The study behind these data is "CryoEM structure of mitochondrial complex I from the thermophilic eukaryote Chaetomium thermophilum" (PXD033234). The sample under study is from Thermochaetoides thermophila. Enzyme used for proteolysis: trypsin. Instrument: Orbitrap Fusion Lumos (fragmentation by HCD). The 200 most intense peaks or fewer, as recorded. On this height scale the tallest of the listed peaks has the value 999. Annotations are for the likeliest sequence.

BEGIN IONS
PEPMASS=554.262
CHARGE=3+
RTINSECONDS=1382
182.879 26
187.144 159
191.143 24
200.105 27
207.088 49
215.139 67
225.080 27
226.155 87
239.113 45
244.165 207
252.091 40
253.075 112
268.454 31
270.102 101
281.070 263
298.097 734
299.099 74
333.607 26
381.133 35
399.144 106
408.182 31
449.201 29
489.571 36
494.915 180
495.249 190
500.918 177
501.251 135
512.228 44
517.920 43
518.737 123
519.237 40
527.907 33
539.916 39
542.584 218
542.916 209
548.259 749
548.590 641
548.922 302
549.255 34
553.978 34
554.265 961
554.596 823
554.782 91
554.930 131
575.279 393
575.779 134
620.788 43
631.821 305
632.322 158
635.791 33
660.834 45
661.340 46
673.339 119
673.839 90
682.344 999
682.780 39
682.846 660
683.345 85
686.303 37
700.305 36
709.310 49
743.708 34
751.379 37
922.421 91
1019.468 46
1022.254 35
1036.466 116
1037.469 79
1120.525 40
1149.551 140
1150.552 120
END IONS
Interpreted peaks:
TI-CO internal	187.144
TI internal	215.139
y2-H2O	226.155
HT internal	239.113
y2	244.165
a2	270.102
b2	298.097
b2 13C	299.099
b3-H2O	381.133
b3	399.144
y12³⁺	500.918
ILNC(cam) internal	501.251
b4	512.228
y8²⁺	518.737
C(cam)TRT internal	519.237
prec-H2O³⁺	548.259
prec-H2O³⁺ 13C	548.590
prec-H2O³⁺ 13C2	548.922
prec-H2O³⁺ 13C3	549.255
prec³⁺	554.265
prec³⁺ 13C	554.596
prec³⁺ 13C2	554.930
y9²⁺	575.279
y9²⁺ 13C	575.779
b10-NH3²⁺	620.788
y10²⁺	631.821
y10²⁺ 13C	632.322
y5	661.340
y11-H2O²⁺	673.339
y11-H2O²⁺ 13C	673.839
y11²⁺	682.344
y11²⁺ 13C	682.846
y11²⁺ 13C2	683.345
b11-H2O²⁺	700.305
b11²⁺	709.310
y7	922.421
y8	1036.466
y8 13C	1037.469
y9	1149.551
y9 13C	1150.552
Sequence: C(cam)HTILNC(cam)TRTC(cam)PK
Certainty: firm
Other possibilities: none close
PTMs: carbamidomethylation on C1, carbamidomethylation on C7 and carbamidomethylation on C11; Intensity explained: 82%; Cleavages seen: 8 of 12; Protein match: Succinate dehydrogenase [ubiquinone] iron-sulfur subunit, mitochondrial (CTHT_0054850, G0SBU7); Residues: 258-270; Organism: Chaetomium thermophilum; Measured neutral mass: 1659.764 Da; Order not fixed by the main ion series: C7-T8, R9-C11, P12-K13